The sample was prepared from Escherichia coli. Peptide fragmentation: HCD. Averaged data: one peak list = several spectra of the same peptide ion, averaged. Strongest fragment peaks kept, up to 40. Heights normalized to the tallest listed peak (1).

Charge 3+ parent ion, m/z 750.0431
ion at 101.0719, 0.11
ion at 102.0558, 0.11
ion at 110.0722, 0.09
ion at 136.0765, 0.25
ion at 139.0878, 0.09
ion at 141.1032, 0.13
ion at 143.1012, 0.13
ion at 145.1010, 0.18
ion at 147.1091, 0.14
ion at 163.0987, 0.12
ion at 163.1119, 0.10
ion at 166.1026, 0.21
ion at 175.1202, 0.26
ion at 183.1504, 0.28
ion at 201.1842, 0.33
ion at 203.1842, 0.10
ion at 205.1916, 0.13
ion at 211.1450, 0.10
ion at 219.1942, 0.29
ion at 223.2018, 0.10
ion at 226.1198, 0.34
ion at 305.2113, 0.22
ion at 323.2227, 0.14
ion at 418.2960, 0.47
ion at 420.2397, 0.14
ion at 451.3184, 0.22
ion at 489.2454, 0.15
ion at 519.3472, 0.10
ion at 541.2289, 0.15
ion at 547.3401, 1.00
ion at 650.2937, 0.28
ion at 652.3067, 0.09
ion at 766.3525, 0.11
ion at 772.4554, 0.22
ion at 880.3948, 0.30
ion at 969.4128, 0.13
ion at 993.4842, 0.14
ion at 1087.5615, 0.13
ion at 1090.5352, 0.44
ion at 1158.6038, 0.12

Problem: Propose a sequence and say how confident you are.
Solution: [iTRAQ8plex]-LEPQAEDAPLNNYANER
Estimated probability: 99%
Next best: none in contention

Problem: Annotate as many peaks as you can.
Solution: y(1)+ 175.1202 | y(4)+ 489.2454 | y(5)+ 652.3067 | y(6)+ 766.3525 | y(7)+ 880.3948 | y(8)+ 993.4842 | y(9)+ 1090.5352 | b(1)+ 418.2960 | b(2)+ 547.3401 | b(4)+ 772.4554 | b(7)+ 1087.5615 | b(8)+ 1158.6038 | a(2)+ 519.3472 | PL-CO internal 183.1504 | PL internal 211.1450 | PQ internal 226.1198 | PQAED internal 541.2289 | Imm-Q 101.0719 | Imm-E 102.0558 | Imm-Y 136.0765 | intact tag 305.2113

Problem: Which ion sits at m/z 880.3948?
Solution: The ion y(7)+ gives the peak at m/z 880.3948; it corresponds to the last 7 residues (NNYANER), charge 1+.